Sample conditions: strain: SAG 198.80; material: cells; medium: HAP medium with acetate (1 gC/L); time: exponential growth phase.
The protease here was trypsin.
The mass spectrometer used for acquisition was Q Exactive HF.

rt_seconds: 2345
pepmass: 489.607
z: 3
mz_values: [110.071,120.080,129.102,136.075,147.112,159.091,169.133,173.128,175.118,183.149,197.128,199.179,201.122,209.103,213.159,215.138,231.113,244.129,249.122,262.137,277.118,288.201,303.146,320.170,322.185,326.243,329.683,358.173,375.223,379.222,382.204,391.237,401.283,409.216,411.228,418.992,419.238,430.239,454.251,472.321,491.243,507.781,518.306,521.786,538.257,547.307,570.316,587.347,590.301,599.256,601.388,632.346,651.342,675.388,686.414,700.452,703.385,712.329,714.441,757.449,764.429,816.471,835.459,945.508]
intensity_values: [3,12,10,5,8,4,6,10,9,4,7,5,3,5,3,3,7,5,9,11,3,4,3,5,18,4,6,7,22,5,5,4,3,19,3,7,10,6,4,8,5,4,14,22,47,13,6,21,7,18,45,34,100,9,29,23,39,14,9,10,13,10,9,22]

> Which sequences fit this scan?
AHLPVNALLEFSR (confidence 99%)

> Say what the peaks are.
y1 = 175.118 | y3 = 409.216 | y4 = 538.257 | y5 = 651.342 | y6 = 764.429 | y7 = 835.459 | b2 = 209.103 | b3 = 322.185 | b4 = 419.238 | b5 = 518.306 | b6 = 632.346 | b7 = 703.385 | b8 = 816.471 | a7 = 675.388 | internal PV-CO = 169.133 | internal PV = 197.128 | internal EF-CO = 249.122 | internal EF = 277.118 | internal PVNA = 382.204 | Imm-H = 110.071 | Imm-F = 120.080

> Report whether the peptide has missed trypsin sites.
There are none.

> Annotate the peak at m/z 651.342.
At m/z 651.342 the ion is y5, which denotes the last 5 residues (LEFSR), charge 1+.

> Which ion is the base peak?
The annotation at m/z 651.342 is y5, which stands for the last 5 residues (LEFSR), charge 1+.